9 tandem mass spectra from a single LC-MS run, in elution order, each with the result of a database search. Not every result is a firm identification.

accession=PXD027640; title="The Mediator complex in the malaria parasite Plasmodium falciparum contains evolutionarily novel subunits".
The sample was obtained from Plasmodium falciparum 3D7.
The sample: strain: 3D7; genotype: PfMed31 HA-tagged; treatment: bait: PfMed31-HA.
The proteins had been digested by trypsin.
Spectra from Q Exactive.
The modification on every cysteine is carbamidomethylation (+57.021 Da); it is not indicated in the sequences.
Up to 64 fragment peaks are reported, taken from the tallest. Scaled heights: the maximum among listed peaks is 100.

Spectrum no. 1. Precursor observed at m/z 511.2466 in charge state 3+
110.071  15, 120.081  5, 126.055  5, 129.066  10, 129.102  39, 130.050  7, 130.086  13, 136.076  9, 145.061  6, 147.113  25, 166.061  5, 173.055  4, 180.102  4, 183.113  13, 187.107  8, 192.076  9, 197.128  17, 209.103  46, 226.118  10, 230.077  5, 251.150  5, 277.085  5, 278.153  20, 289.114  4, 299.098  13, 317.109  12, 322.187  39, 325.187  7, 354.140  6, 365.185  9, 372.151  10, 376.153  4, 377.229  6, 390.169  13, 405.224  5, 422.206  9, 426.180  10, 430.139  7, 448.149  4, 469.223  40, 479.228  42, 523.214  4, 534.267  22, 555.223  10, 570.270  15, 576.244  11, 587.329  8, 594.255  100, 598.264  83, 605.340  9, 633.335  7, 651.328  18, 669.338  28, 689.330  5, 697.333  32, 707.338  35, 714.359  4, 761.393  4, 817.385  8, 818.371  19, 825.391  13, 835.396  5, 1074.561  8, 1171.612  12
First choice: AHIM[+15.9949]EVQIN[+0.9840]GGSMK [firm]
Intensity explained: 76%
Cleavages seen: 12 of 13
Species: Plasmodium falciparum
Fragment ions: 147.113 = y(1), 278.153 = y(2), 365.185 = y(3), 422.206 = y(4), 479.228 = y(5), 594.255 = y(6), 707.338 = y(7), 835.396 = y(8), 209.103 = b(2), 322.187 = b(3), 469.223 = b(4), 598.264 = b(5), 697.333 = b(6), 825.391 = b(7), 129.102 = y(1)-H2O, 130.086 = y(1)-NH3, 576.244 = y(6)-H2O, 289.114 = y(6)-NH3++, 689.330 = y(7)-H2O, 817.385 = y(8)-H2O, 818.371 = y(8)-NH3, 405.224 = b(4)-CH4SO, 534.267 = b(5)-CH4SO, 633.335 = b(6)-CH4SO, 761.393 = b(7)-CH4SO, 570.270 = a(5), 669.338 = a(6), 145.061 = internal-GS, 173.055 = internal-N[+0.9840]G, 230.077 = internal-N[+0.9840]GG, 251.150 = internal-HI, 277.085 = internal-M[+15.9949]E, 317.109 = internal-N[+0.9840]GGS, 376.153 = internal-M[+15.9949]EV, 390.169 = internal-IM[+15.9949]E, 110.071 = immonium H

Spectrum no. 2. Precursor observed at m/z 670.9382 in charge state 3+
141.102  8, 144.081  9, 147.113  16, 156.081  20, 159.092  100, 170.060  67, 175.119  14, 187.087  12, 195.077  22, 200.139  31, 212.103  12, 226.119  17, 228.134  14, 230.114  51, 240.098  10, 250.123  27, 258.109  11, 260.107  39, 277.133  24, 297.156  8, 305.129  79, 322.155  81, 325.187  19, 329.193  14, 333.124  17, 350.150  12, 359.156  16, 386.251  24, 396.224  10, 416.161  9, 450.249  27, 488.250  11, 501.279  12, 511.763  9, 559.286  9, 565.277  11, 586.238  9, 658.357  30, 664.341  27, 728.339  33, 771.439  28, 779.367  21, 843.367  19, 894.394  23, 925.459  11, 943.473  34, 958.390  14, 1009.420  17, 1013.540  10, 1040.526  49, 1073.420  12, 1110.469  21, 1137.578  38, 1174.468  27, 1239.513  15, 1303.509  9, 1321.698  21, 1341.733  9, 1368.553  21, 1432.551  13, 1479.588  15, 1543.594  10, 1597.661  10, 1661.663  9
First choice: WYTQEETDDDYDRM[+15.9949]K [firm]
Intensity explained: 42%
Cleavages seen: 11 of 14
Species: Plasmodium falciparum
Fragment ions: 147.113 = y(1), 450.249 = y(3), 565.277 = y(4), 728.339 = y(5), 843.367 = y(6), 958.390 = y(7), 1073.420 = y(8), 1174.468 = y(9), 1303.509 = y(10), 1432.551 = y(11), 1661.663 = y(13), 350.150 = b(2), 386.251 = y(3)-CH4SO, 501.279 = y(4)-CH4SO, 664.341 = y(5)-CH4SO, 779.367 = y(6)-CH4SO, 894.394 = y(7)-CH4SO, 1009.420 = y(8)-CH4SO, 1110.469 = y(9)-CH4SO, 1239.513 = y(10)-CH4SO, 1368.553 = y(11)-CH4SO, 1543.594 = y(12)-NH3, 1597.661 = y(13)-CH4SO, 322.155 = a(2), 359.156 = internal-TQE, 159.092 = immonium W

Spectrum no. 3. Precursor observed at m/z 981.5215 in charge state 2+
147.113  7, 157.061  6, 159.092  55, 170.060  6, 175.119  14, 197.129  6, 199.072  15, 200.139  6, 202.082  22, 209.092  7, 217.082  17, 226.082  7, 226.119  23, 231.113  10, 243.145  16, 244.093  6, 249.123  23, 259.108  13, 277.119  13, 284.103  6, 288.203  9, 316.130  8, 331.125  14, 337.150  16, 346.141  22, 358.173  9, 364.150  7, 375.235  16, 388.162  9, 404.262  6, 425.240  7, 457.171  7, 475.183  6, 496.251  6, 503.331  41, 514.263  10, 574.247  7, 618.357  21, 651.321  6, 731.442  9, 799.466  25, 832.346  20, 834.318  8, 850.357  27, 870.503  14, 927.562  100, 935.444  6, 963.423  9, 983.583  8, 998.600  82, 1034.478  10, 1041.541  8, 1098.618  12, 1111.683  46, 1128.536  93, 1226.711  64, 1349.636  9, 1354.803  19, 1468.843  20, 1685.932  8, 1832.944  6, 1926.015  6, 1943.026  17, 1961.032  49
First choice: EFSENKDIAPVIDVTRK at M+1 [firm]
Intensity explained: 59%
Cleavages seen: 13 of 16
Species: Plasmodium falciparum
Fragment ions: 147.113 = y(1), 404.262 = y(3), 503.331 = y(4), 618.357 = y(5), 731.442 = y(6), 927.562 = y(8), 998.600 = y(9), 1111.683 = y(10), 1226.711 = y(11), 1354.803 = y(12), 1468.843 = y(13), 277.119 = b(2), 364.150 = b(3), 850.357 = b(7), 1034.478 = b(9), 259.108 = b(2)-H2O, 346.141 = b(3)-H2O, 475.183 = b(4)-H2O, 832.346 = b(7)-H2O, 249.123 = a(2), 1961.032 = p, 197.129 = internal-PV, 199.072 = internal-SE-H2O, 217.082 = internal-SE, 226.082 = internal-EN-H2O, 243.145 = internal-NK, 244.093 = internal-EN, 331.125 = internal-SEN, 358.173 = internal-NKD, 425.240 = internal-PVID

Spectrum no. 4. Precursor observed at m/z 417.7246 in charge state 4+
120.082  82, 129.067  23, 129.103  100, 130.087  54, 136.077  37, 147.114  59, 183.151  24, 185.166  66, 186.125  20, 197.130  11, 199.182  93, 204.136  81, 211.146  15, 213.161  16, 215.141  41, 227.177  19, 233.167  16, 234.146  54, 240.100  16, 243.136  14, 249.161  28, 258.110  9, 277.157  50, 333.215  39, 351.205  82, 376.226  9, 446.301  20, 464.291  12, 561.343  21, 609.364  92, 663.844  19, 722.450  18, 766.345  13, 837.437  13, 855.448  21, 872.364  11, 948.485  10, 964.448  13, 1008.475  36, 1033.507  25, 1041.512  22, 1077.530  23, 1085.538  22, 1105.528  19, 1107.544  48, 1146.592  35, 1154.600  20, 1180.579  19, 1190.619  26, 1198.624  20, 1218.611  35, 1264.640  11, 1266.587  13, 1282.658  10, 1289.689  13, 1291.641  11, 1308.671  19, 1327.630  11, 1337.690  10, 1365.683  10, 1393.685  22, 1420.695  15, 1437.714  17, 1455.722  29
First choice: unknown

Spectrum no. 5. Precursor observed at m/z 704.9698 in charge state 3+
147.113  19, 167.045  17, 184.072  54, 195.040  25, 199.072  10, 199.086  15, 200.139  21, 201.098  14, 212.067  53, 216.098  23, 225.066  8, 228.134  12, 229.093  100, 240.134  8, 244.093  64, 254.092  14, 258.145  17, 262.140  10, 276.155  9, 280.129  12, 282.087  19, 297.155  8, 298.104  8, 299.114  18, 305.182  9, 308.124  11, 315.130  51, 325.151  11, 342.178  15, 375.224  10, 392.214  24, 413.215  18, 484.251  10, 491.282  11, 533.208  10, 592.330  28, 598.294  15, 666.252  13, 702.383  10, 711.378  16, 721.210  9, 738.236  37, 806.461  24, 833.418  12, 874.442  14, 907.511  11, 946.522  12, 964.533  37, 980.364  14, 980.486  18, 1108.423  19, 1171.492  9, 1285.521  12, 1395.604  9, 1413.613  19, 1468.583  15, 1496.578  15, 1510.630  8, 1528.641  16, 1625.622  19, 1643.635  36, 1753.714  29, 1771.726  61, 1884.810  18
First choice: NNIGADDIEQMYLNAHEK with a calcium ion in place of two protons (+37.947 Da) (unlocalised) [good]
Species: Plasmodium falciparum
Fragment ions: 147.113 = y(1), 276.155 = y(2), 413.215 = y(3), 484.251 = y(4), 598.294 = y(5), 711.378 = y(6), 874.442 = y(7), 1528.641 = y(12), 1771.726 = y(15), 1884.810 = y(16), 229.093 = b(2), 342.178 = b(3), 738.236 = b(7), 980.364 = b(9), 1108.423 = b(10), 258.145 = y(2)-H2O, 1510.630 = y(12)-H2O, 1753.714 = y(15)-H2O, 212.067 = b(2)-NH3, 325.151 = b(3)-NH3, 721.210 = b(7)-NH3, 201.098 = a(2), 200.139 = internal-NI-CO, 228.134 = internal-NI, 244.093 = internal-GAD

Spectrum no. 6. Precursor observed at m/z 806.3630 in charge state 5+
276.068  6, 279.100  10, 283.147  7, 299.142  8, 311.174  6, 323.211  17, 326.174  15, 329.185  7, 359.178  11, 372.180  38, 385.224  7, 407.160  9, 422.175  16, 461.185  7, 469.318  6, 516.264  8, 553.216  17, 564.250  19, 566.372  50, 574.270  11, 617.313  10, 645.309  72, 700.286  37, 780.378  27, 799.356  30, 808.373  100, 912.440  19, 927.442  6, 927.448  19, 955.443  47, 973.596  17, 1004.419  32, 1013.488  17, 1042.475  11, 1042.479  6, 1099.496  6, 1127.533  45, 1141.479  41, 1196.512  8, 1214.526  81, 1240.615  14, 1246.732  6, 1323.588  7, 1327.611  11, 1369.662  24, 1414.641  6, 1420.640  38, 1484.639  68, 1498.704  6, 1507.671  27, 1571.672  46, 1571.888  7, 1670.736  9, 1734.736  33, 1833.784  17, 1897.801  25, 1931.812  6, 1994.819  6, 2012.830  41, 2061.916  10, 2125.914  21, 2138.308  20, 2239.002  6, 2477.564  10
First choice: IRDMEYFSGDISQMNLLDYYSPM[+15.9949]VHSESHCQEK at M+2 [fair]; alternatively IRDMEYFSGDISQMNLLDYYSP[+15.9949]MVHSESHCQEK at M+2 [speculative]; alternatively IRDMEYFSGDISQMN[+0.9840]LLDYYSPM[+15.9949]VHSESHCQEK at M+1 [speculative]
Species: Plasmodium falciparum
Fragment ions, taking the likeliest candidate: 564.250 = y(4), 1004.419 = y(8), 1141.479 = y(9), 1484.639 = y(12), 1571.672 = y(13), 1734.736 = y(14), 1897.801 = y(15), 2012.830 = y(16), 2125.914 = y(17), 2239.002 = y(18), 385.224 = b(3), 516.264 = b(4), 645.309 = b(5), 808.373 = b(6), 955.443 = b(7), 1042.475 = b(8), 1099.496 = b(9), 1214.526 = b(10), 1327.611 = b(11), 1414.641 = b(12), 1323.588 = y(11)-CH4SO, 1420.640 = y(12)-CH4SO, 1507.671 = y(13)-CH4SO, 1670.736 = y(14)-CH4SO, 1994.819 = y(16)-H2O, 2061.916 = y(17)-CH4SO, 1196.512 = b(10)-H2O, 1931.812 = b(32)-NH3++, 617.313 = a(5), 780.378 = a(6), 927.448 = a(7), 279.100 = internal-DY, 311.174 = internal-ISQ-H2O, 329.185 = internal-ISQ, 359.178 = internal-MNL, 407.160 = internal-FSGD, 461.185 = internal-SQMN

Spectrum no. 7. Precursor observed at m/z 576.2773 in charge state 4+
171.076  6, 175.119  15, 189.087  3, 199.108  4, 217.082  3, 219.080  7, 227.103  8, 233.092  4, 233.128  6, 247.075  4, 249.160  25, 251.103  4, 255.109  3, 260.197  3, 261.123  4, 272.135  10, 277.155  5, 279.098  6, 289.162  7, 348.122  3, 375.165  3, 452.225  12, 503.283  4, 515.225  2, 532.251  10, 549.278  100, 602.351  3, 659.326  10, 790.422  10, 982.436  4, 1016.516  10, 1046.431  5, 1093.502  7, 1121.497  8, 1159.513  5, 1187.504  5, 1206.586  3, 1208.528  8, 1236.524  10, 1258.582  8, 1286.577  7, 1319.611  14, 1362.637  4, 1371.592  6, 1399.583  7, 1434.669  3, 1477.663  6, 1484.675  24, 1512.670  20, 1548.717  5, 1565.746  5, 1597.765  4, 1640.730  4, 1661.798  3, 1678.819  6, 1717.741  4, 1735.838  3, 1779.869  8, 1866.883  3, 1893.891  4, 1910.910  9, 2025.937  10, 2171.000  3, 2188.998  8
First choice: no reliable match

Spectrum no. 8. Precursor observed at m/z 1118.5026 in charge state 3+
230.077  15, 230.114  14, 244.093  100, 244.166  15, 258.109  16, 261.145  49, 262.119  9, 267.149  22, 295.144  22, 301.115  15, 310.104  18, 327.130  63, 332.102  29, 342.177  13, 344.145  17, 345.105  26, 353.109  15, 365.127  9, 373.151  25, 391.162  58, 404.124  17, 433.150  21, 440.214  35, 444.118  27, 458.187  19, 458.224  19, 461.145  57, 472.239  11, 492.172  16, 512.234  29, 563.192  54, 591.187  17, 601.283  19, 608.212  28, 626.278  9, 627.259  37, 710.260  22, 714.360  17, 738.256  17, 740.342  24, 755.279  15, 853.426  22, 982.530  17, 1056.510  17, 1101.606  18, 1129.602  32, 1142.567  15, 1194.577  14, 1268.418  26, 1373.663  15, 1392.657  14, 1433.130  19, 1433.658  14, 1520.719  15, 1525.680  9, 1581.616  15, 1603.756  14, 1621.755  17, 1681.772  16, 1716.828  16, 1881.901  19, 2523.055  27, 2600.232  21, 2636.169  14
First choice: GCNEFFFNDDLLSLNNLEDKDIIDQTIE + a sodium ion in place of a proton (+21.982 Da) (site open) [tentative]
Fragment ions: 261.145 = y(2), 627.259 = y(5), 740.342 = y(6), 853.426 = y(7), 1681.772 = y(14), 1881.901 = y(16), 1373.663 = y(23)++, 332.102 = b(3), 461.145 = b(4), 608.212 = b(5), 755.279 = b(6), 472.239 = y(4)-H2O, 444.118 = b(4)-NH3, 591.187 = b(5)-NH3, 738.256 = b(6)-NH3, 433.150 = a(4), 342.177 = internal-LNN, 344.145 = internal-DDL, 345.105 = internal-NDD, 373.151 = internal-NEF-H2O, 391.162 = internal-NEF, 404.124 = internal-CNE, 458.187 = internal-NDDL, 492.172 = internal-FNDD

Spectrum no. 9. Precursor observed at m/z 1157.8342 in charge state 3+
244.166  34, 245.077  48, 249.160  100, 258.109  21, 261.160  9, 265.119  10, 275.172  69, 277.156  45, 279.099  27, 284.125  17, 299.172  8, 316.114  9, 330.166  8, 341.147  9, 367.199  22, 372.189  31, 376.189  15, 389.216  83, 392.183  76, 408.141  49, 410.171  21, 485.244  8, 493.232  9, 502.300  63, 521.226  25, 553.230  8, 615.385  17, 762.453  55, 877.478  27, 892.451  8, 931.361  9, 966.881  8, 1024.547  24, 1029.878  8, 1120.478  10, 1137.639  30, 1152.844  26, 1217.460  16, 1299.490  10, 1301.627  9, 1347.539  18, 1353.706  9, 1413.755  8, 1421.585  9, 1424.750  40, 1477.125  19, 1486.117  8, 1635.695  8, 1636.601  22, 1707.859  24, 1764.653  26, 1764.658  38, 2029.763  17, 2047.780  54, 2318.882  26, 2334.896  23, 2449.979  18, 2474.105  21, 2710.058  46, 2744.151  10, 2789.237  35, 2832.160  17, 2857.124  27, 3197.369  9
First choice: LYDEYGEEGLENGEQPADATDLFDFILNAGK, carrying a calcium ion in place of two protons (+37.947 Da) at an undetermined site [good]
Species: Plasmodium falciparum
Fragment ions: 275.172 = y(3), 389.216 = y(4), 502.300 = y(5), 615.385 = y(6), 762.453 = y(7), 877.478 = y(8), 1024.547 = y(9), 1137.639 = y(10), 1353.706 = y(12), 1424.750 = y(13), 1707.859 = y(16), 277.156 = b(2), 392.183 = b(3), 521.226 = b(4), 1636.601 = b(14), 1764.653 = b(15), 2047.780 = b(18), 2334.896 = b(21), 2710.058 = b(24), 2857.124 = b(25), 3197.369 = b(28), 372.189 = y(4)-NH3, 2029.763 = b(18)-H2O, 249.160 = a(2), 493.232 = a(4), 245.077 = internal-DE, 258.109 = internal-EQ, 261.160 = internal-LF, 279.099 = internal-YD, 284.125 = internal-PAD, 299.172 = internal-LNA, 330.166 = internal-TDL, 376.189 = internal-DLF, 408.141 = internal-YDE, 410.171 = internal-FDF